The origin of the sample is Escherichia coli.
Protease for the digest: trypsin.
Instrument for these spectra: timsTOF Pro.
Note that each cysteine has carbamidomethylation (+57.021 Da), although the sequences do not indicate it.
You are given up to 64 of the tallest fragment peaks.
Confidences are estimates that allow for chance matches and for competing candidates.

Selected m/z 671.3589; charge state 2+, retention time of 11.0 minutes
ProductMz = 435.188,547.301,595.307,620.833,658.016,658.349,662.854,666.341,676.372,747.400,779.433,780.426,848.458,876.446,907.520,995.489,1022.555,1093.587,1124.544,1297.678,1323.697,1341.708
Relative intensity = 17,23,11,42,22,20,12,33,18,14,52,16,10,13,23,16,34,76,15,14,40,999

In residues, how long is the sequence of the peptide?
A total of 12 residues.

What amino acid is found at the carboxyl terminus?
Lysine, K.

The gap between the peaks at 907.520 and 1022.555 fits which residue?
Subtraction gives 115.035, which matches the residue mass of aspartate (D) (115.027).

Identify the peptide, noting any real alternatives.
TFADKLATFEAK
Confidence: very high, 99%
Could also be: -

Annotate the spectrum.
* 435.188 = b4
* 547.301 = y10^2+
* 595.307 = y5
* 620.833 = y11^2+
* 658.349 = b6-H2O
* 662.854 = p-NH3^2+
* 666.341 = y6
* 676.372 = b6
* 747.400 = b7
* 779.433 = y7
* 848.458 = b8
* 907.520 = y8
* 1022.555 = y9
* 1093.587 = y10
* 1124.544 = b10
* 1341.708 = p

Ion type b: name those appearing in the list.
b4, b6, b7, b8 and b10.